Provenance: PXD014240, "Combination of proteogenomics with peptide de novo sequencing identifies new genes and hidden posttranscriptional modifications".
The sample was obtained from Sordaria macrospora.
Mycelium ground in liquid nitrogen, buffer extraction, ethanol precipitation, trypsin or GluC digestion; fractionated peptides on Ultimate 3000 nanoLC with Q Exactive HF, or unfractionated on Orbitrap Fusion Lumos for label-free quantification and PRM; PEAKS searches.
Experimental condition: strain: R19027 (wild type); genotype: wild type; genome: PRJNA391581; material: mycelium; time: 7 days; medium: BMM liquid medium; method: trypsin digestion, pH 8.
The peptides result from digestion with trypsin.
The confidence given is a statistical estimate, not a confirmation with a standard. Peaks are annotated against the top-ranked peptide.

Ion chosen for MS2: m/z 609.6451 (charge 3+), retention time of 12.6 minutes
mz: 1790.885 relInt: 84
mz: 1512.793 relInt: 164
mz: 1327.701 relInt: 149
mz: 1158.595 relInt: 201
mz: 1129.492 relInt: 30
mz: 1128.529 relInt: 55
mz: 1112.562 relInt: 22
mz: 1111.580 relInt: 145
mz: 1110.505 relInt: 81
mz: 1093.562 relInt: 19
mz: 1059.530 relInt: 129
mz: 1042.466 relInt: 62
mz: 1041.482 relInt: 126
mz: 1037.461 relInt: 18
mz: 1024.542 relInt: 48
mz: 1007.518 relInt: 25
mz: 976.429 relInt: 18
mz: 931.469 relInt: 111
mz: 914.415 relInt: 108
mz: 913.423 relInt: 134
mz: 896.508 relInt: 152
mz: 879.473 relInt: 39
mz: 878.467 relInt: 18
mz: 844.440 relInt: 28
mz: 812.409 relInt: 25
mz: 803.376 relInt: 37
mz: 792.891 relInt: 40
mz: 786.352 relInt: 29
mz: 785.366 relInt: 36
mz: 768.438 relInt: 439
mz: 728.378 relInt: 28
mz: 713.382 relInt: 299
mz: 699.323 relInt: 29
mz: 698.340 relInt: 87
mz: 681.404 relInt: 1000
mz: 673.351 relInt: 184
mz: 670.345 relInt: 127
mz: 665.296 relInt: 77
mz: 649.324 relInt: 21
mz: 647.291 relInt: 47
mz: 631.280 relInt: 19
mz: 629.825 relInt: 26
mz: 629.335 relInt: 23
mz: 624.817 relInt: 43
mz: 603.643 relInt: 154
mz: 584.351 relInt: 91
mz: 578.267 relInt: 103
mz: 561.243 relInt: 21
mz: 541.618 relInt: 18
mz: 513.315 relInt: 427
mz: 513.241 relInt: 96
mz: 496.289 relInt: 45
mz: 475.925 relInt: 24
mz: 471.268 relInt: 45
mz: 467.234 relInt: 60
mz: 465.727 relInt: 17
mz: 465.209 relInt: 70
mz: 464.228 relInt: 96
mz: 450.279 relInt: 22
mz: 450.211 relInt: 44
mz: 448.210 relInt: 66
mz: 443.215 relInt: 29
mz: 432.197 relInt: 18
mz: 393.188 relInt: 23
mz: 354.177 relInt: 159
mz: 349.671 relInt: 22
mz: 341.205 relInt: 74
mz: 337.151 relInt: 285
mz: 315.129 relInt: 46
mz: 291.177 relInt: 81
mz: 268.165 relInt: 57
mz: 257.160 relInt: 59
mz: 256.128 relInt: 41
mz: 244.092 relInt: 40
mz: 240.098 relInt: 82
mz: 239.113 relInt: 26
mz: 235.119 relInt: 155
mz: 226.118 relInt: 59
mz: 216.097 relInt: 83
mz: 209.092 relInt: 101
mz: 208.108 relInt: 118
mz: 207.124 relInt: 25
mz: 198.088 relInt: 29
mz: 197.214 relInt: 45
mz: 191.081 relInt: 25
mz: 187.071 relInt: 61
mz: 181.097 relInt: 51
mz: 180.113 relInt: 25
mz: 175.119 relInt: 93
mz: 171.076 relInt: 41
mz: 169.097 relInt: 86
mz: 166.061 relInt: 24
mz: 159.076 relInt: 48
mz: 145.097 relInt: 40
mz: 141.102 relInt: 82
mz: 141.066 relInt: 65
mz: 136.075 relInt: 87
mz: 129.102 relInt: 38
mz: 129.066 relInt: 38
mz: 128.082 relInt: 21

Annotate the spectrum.
129.102  y1-H2O+
159.076  a2+
187.071  b2+
315.129  b3+
450.279  y3+
603.643  precursor-H2O+++
629.335  y10++
713.382  y12++
812.409  y14-NH3++
844.440  y6+
931.469  y7+
1059.530  y8+
1158.595  y9+
1512.793  y13+

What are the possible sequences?
ADQSPAVVQSHQEFRK, confident, 99%

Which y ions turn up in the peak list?
y3, y6, y7, y8, y9, y10, y12 and y13.

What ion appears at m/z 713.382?
At m/z 713.382: y12++, corresponding to the last 12 residues (PAVVQSHQEFRK), charge 2+.